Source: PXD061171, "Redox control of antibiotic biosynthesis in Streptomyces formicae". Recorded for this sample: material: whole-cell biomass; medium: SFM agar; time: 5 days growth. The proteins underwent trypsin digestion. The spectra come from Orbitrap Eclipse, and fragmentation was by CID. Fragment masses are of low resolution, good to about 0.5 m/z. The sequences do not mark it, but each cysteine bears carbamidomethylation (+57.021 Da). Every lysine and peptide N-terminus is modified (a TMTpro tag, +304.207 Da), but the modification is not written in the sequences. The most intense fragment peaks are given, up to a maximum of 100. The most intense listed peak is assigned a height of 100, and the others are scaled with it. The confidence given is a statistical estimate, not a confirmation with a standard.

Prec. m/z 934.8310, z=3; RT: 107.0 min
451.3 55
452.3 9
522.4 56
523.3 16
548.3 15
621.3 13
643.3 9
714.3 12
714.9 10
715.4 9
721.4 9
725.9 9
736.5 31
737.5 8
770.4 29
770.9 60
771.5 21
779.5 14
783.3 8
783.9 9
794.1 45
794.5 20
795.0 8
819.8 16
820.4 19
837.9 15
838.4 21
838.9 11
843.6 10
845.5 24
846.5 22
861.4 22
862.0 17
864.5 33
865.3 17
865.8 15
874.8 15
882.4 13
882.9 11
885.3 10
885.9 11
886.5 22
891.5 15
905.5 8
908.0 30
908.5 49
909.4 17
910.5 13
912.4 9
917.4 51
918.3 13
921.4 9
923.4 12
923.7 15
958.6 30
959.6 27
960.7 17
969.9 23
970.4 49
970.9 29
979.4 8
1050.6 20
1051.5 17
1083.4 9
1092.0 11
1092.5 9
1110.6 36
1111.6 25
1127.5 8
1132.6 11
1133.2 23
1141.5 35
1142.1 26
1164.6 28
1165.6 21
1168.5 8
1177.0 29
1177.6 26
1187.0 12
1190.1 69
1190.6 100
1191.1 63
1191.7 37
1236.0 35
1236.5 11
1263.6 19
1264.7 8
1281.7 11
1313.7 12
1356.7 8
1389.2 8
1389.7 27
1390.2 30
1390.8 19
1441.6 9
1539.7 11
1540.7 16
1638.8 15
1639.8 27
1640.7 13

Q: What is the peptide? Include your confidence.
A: VDFIEAM[Oxidation]WQVVNWQDVAK
Reliability: 0.99
Lower-ranked matches: none

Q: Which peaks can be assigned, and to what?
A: 451.3 y1+ | 452.3 y1+ isotope | 522.4 y2+ | 523.3 y2+ isotope | 621.3 y3+ | 721.4 b9++ | 736.5 y4+ | 737.5 y4+ isotope | 770.9 b10++ | 779.5 b4+ | 820.4 b11++ | 864.5 y5+ | 908.5 b5+ | 909.4 b5+ isotope | 912.4 y12++ | 970.4 b13++ | 979.4 b6+ | 1050.6 y6+ | 1141.5 b16++ | 1164.6 y7+ | 1165.6 y7+ isotope | 1263.6 y8+ | 1264.7 y8+ isotope | 1638.8 b11+